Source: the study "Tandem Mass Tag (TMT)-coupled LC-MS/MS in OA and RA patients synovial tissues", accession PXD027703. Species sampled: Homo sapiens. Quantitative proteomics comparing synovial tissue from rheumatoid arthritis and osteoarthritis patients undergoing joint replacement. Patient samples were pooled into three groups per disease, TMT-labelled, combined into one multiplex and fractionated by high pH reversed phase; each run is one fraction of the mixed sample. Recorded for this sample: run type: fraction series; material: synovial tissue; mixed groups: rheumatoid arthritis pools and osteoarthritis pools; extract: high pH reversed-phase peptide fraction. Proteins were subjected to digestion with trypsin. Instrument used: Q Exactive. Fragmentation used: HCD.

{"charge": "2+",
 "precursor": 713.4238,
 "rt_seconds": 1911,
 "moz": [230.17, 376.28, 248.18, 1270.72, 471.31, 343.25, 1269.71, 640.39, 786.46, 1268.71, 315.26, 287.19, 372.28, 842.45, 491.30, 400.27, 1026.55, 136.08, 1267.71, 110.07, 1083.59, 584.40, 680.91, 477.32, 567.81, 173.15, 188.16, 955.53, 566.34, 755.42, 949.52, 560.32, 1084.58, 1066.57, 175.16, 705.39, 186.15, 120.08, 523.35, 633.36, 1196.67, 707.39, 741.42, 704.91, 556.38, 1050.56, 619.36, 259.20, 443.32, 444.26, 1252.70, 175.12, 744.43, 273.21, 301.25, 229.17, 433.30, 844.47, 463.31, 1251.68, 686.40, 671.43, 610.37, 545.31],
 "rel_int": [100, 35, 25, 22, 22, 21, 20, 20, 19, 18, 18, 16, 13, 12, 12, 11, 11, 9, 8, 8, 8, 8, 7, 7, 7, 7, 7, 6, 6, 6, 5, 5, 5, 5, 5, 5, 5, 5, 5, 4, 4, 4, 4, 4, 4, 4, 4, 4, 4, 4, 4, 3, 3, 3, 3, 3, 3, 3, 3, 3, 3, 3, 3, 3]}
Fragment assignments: 136.08 [imm(Y)] | 230.17 [tag ion] | 315.26 [a1] | 343.25 [b1] | 376.28 [y1] | 443.32 [a2] | 471.31 [b2] | 477.32 [y2] | 584.40 [b3] | 640.39 [y3] | 671.43 [b4] | 704.91 [precursor-NH3(2+)] | 755.42 [y4] | 786.46 [b5] | 842.45 [y5] | 949.52 [b6] | 955.53 [y6] | 1050.56 [b7] | 1066.57 [y7-NH3] | 1083.59 [y7]
Possible peptides:
1. (+229.16)-IQLSDYTK(+229.16) | firm
Molecular formula: C59[13C]8H110N12[15N]2O19
Calculated monoisotopic mass: 1424.8281 Da
Error: +3.5 ppm
Bond coverage: 7 of 7
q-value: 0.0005
Protein match: Dipeptidyl peptidase 4 (DPP4, P27487)
Location: 434-441
Protein's organism: Homo sapiens
Observed mass: 1424.833 Da